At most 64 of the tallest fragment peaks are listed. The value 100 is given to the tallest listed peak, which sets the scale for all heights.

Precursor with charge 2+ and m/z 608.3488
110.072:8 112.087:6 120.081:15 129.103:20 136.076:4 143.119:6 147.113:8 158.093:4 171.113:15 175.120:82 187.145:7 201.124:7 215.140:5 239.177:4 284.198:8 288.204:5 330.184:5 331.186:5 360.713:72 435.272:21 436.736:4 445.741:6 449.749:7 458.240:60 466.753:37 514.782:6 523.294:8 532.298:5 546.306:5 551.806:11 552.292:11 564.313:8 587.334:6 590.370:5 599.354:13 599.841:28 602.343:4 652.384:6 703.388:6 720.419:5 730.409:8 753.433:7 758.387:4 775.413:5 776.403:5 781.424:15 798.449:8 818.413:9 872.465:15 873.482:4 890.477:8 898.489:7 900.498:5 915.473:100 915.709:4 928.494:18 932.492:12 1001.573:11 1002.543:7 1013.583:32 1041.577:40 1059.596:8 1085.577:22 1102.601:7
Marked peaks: imm R-NH3 112.087, imm F 120.081, a2 143.119, y1-NH3 158.093, b2 171.113, y1 175.120, b3 284.198, y2 288.204, y5++ 360.713, y3 435.272, y7-NH3++ 458.240, y7++ 466.753, y8-NH3++ 514.782, y8++ 523.294, y4-H2O 546.306, y9++ 551.806, y4 564.313, parent-NH3++ 599.841, b6 652.384, y5-NH3 703.388, y5 720.419, a7 753.433, internal PDREFI 758.387, b7 781.424, y6-NH3 818.413, a8 900.498, y7-NH3 915.473, b8 928.494, y7 932.492, a9 1013.583, b9 1041.577, y9-NH3 1085.577, y9 1102.601
Sequence: IGIPDREFIR
Probability: 99%
Mods: none
Elemental formula: C55H90N16O15
Theoretical neutral mass: 1214.6772 Da
Cleavages seen: 8 of 9
Measured neutral mass: 1214.683 Da
Residues whose order the peaks leave open: P4-D5

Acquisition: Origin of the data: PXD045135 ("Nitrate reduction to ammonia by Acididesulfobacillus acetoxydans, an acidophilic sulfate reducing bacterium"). The sample comes from Acididesulfobacillus acetoxydans. Digested with trypsin. Mass spectrometer: Orbitrap Exploris 480. Fragmentation method: HCD.